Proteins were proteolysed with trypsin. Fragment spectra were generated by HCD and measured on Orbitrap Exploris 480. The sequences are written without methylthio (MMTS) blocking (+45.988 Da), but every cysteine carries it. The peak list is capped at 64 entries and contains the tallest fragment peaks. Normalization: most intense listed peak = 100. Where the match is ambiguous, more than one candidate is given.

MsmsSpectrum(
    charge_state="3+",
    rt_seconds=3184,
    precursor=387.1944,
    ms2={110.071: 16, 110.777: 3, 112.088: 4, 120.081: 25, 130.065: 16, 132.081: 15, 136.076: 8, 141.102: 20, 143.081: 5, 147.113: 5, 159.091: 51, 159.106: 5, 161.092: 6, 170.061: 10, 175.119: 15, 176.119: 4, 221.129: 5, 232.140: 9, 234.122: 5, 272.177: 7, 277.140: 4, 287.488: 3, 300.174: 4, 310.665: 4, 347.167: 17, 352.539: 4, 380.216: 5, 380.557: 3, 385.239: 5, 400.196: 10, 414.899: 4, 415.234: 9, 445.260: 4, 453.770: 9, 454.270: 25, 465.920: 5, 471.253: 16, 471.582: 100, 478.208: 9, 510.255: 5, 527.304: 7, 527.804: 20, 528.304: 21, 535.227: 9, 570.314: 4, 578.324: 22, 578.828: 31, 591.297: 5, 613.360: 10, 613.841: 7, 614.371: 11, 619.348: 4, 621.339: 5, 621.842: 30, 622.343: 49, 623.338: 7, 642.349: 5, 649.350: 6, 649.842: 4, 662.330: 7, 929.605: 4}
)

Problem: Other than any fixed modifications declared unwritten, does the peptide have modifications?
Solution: No, none.

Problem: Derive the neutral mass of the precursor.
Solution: Neutral mass = 3 × (m/z − 1.00728) = 1158.561 Da.

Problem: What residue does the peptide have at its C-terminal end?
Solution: Arginine, i.e. R.

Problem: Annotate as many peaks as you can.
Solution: {"110.071": "imm(H)", "112.088": "imm(R-NH3)", "120.081": "imm(F)", "175.119": "y1", "232.140": "y2", "234.122": "a2", "347.167": "y3", "400.196": "y7^2", "478.208": "y4", "591.297": "y5", "662.330": "y6"}

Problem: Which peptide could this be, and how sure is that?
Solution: NFVHALMDGR
Confidence in the match: confident

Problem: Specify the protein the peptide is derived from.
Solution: Thymidine phosphorylase (Tymp, Q5FVR2), residues 49 to 58.

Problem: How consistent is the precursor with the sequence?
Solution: By calculation the m/z is 387.1941, which means an error of +0.8 ppm.

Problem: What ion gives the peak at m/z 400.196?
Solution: m/z 400.196 = y7^2; the last 7 residues (HALMDGR), charge 2+.

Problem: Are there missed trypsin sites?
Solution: There are none.